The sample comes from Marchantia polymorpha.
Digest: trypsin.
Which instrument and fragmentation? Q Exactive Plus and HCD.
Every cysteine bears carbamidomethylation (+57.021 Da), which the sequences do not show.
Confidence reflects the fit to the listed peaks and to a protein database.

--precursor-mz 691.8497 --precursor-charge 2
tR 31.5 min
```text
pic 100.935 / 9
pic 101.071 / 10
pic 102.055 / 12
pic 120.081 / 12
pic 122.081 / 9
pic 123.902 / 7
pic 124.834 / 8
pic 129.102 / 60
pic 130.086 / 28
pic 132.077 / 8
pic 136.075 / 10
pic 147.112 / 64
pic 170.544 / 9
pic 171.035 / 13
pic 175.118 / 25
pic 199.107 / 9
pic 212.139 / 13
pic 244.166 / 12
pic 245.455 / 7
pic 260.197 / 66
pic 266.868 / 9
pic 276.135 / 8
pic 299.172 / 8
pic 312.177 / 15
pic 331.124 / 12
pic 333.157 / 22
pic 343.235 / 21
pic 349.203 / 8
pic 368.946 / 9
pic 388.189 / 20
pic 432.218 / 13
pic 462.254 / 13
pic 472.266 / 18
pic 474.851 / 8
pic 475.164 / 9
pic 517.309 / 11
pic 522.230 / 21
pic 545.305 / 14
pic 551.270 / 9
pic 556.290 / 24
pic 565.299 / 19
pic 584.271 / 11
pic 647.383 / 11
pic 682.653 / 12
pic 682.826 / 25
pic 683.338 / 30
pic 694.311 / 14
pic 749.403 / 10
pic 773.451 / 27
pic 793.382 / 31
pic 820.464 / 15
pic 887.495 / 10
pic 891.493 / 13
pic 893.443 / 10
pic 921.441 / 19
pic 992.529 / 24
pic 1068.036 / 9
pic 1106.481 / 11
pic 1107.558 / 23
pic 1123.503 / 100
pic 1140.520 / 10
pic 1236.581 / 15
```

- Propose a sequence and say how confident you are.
  RYSDATVQSDIK
Confidence in the match: high, 99%

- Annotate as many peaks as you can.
  1123.503 (b10) | 260.197 (y2) | 147.112 (y1) | 129.102 (y1-H2O) | 793.382 (b7) | 683.338 (p-NH3++) | 130.086 (y1-NH3) | 522.230 (b4) | 388.189 (b7-H2O++) | 921.441 (b8) | 1236.581 (b11) | 694.311 (b6) | 462.254 (y4) | 331.124 (QSD internal) | 1106.481 (b10-NH3) | 101.071 (Q immonium) | 893.443 (a8) | 136.075 (Y immonium)

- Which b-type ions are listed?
  b4, b6, b7, b8, b10 and b11.

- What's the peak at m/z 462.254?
  m/z 462.254 represents y4, namely the last 4 residues (SDIK), charge 1+.

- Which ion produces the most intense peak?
  The m/z 1123.503 peak is b10, meaning the first 10 residues (RYSDATVQSD), charge 1+.